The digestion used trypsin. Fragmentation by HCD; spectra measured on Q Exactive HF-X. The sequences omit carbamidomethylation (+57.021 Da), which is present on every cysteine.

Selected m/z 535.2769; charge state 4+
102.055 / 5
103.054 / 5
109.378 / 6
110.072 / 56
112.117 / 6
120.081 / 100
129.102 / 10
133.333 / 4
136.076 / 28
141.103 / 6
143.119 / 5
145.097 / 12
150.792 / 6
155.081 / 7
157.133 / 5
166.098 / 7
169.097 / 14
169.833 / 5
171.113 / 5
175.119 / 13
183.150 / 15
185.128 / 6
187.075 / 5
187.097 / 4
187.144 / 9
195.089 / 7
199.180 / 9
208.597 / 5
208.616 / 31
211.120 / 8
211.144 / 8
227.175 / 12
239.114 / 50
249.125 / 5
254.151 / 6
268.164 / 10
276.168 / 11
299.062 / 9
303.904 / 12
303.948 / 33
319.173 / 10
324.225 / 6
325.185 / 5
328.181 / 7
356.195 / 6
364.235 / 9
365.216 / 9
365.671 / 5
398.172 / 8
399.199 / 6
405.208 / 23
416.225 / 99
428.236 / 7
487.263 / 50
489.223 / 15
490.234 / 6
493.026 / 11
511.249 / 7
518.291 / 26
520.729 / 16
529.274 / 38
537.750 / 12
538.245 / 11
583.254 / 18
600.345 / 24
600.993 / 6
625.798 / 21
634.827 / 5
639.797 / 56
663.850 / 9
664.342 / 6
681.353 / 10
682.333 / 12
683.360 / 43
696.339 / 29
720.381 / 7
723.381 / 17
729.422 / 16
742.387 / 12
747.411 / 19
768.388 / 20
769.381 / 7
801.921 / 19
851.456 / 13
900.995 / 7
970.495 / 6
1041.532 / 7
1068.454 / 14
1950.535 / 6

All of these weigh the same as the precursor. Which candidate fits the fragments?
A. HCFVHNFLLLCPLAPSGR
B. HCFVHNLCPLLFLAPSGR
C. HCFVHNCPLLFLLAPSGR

Choice B, HCFVHNLCPLLFLAPSGR. Looking at matched b and y ions, we get 8 for A, 12 for B and 9 for C.

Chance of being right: 99%
Ions assigned:
  120.081 imm F
  416.225 y4
  110.072 imm H
  639.797 b10++
  487.263 y5
  208.616 y4++
  696.339 b11++
  600.345 y6
  747.411 y7
  583.254 b9++
  1068.454 b8
  175.119 y1
  319.173 y3
  398.172 b6++
  399.199 y4-NH3
  324.225 PLL internal